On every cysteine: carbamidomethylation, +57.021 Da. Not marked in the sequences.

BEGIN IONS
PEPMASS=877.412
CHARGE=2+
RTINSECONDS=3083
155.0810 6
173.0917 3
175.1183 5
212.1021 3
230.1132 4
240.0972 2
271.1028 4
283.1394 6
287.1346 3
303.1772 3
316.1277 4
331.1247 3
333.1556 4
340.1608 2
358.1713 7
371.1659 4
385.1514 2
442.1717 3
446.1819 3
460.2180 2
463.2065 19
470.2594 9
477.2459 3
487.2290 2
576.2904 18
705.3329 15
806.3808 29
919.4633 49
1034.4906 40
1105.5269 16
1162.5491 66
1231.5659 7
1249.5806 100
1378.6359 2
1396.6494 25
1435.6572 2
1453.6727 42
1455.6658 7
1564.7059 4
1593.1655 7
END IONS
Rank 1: ATQGFSGADLTEICQR
ID confidence: very strong, 99%
Monoisotopic mass: 1752.8101 Da | Matched intensity: 91% | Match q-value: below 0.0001
Ions assigned:
| m/z | ion |
|---|---|
| 175.12 | y(1) |
| 303.18 | y(2) |
| 463.21 | y(3) |
| 576.29 | y(4) |
| 705.33 | y(5) |
| 806.38 | y(6) |
| 919.46 | y(7) |
| 1034.49 | y(8) |
| 1105.53 | y(9) |
| 1162.55 | y(10) |
| 1249.58 | y(11) |
| 1396.65 | y(12) |
| 1453.67 | y(13) |
| 173.09 | b(2) |
| 358.17 | b(4) |
| 446.18 | y(3)-NH3 |
| 1231.57 | y(11)-H2O |
| 1378.64 | y(12)-H2O |
| 1435.66 | y(13)-H2O |
| 1564.71 | y(14)-NH3 |
| 155.08 | b(2)-H2O |
| 283.14 | b(3)-H2O |
| 340.16 | b(4)-H2O |
| 487.23 | b(5)-H2O |
| 212.10 | int TQ-H2O |
| 230.11 | int TQ |
| 287.13 | int TQG |
| 331.12 | int SGAD |
| 333.16 | int QGF |

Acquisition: The material is from Schistosoma mansoni. Experimental condition: material: esophageal fragment of adult worm; time: adult, 45 days after mouse infection. The digestion used trypsin. Mass spectrometer used: Q Exactive HF.